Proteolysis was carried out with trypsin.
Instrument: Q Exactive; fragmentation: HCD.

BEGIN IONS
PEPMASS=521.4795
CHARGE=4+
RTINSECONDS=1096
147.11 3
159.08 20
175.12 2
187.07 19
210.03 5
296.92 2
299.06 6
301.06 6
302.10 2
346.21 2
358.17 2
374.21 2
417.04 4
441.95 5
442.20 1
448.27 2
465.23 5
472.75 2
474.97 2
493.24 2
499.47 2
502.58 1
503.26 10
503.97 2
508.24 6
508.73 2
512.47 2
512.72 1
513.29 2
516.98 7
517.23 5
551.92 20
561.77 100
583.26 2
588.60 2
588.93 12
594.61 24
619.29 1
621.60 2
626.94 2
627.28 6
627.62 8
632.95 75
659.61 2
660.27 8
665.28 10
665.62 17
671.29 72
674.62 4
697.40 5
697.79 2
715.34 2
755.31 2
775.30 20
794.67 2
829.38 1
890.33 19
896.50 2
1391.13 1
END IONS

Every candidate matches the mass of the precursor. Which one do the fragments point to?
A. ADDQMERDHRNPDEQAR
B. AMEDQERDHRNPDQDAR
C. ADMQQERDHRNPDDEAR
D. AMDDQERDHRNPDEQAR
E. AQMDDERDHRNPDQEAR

ADDQMERDHRNPDEQAR, candidate A.

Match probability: 0.99
Interpreted peaks:
- y1, 175.12
- y3, 374.21
- y4, 503.26
- y6, 715.34
- y6(2+), 358.17
- y7, 829.38
- y8(2+), 493.24
- y9(2+), 561.77
- y10(2+), 619.29
- y11(3+), 465.23
- y12(3+), 508.24
- y13(3+), 551.92
- y14(3+), 594.61
- y15(3+), 632.95
- y15(4+), 474.97
- y16(3+), 671.29
- b2, 187.07
- b3, 302.10
- a2, 159.08
- precursor-H2O(4+), 516.98
- precursor-NH3(4+), 517.23